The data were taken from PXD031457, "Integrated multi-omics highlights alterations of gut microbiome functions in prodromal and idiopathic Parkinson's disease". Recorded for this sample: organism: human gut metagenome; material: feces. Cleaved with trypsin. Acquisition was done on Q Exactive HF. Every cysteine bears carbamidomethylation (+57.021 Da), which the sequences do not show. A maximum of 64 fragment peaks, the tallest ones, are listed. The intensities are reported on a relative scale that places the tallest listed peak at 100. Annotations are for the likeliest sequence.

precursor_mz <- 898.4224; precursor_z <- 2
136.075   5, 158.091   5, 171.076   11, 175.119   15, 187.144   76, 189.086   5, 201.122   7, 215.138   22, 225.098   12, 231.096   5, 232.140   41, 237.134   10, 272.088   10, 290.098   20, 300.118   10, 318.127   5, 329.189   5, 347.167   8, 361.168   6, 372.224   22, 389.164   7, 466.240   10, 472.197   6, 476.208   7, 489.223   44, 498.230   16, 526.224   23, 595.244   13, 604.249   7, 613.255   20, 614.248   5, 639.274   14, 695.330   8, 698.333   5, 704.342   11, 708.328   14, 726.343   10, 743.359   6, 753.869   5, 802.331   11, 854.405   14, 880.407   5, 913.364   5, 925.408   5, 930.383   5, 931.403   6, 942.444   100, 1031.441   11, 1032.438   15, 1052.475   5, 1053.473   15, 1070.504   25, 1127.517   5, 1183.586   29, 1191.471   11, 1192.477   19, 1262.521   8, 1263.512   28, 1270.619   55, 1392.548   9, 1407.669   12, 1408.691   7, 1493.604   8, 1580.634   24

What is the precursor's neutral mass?
Applying (m/z − 1.00728) × 2 yields 1794.830 Da.

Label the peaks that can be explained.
[(175.119, "y1 +R"), (329.189, "y3 +GP"), (489.223, "y4 +C"), (604.249, "y5 +D"), (942.444, "y8 +PQL"), (1070.504, "y9 +Q"), (1183.586, "y10 +L"), (1270.619, "y11 +S"), (1407.669, "y12 +H"), (704.342, "y12²⁺"), (753.869, "y13²⁺ +V"), (290.098, "b3 +SSD"), (389.164, "b4 +V"), (526.224, "b5 +H"), (613.255, "b6 +S"), (726.343, "b7 +L"), (854.405, "b8 +Q"), (158.091, "y1-NH3"), (472.197, "y4-NH3"), (925.408, "y8-NH3"), (1053.473, "y9-NH3"), (695.330, "y12-H2O²⁺"), (272.088, "b3-H2O"), (595.244, "b6-H2O"), (708.328, "b7-H2O"), (361.168, "a4"), (498.230, "a5"), (201.122, "int. SL"), (225.098, "int. HS"), (237.134, "int. VH"), (466.240, "int. HSLQ")]

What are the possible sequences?
1) SSDVHSLQPQLDCGPR	confident

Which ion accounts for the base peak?
The ion y8 accounts for m/z 942.444: the last 8 residues (PQLDCGPR), charge 1+.